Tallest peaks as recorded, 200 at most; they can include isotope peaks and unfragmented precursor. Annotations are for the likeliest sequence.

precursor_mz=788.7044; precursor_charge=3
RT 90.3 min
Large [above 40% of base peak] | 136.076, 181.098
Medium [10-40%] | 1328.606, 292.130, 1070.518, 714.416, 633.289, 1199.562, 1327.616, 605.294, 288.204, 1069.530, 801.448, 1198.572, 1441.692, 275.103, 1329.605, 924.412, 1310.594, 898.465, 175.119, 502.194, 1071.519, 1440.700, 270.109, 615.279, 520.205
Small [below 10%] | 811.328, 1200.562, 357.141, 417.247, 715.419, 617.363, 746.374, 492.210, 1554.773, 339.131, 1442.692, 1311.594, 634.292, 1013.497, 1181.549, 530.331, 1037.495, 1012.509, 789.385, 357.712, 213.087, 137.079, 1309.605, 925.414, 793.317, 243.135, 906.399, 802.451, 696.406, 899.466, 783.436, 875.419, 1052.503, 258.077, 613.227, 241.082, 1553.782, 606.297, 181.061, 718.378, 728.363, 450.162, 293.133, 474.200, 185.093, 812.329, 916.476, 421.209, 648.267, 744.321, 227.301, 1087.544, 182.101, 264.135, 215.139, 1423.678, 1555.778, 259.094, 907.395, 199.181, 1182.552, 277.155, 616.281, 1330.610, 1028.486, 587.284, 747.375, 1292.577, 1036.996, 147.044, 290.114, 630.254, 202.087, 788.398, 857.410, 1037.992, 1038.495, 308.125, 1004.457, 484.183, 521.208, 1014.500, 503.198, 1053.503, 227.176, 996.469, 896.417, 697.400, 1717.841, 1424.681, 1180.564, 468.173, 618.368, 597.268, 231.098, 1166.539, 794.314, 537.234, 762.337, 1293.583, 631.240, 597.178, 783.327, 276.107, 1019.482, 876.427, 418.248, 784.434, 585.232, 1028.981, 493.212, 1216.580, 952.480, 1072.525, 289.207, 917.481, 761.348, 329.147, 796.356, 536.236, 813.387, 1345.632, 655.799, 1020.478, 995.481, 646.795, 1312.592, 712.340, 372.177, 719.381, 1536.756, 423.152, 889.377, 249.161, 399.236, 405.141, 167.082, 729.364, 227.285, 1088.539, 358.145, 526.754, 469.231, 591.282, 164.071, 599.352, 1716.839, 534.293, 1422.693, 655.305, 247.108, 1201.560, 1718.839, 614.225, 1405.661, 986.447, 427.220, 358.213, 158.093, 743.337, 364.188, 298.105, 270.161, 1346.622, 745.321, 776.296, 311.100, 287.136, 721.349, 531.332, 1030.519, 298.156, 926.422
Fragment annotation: no assignments
Potential peptides: none found
Observed mass: 2363.091 Da

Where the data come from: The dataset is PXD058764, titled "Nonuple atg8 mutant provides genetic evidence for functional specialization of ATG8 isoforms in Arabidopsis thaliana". The sample under study is from Arabidopsis thaliana. Seedlings in ½ MS or nitrogen-free ½ MS overnight, 50 µM biotin 1 h; streptavidin pull-down, on-bead trypsin digestion; nanoLC C18 120 min gradient, Orbitrap Exploris 480 DDA with FAIMS (CV −45/−60/−75 V). The sample: strain: Col-0; material: seedlings, 7-day-old; extract: streptavidin pull-down of biotinylated proteins, on-bead trypsin digest. Protease: trypsin. Tandem mass spectra were obtained on Orbitrap Exploris 480 by means of HCD fragmentation.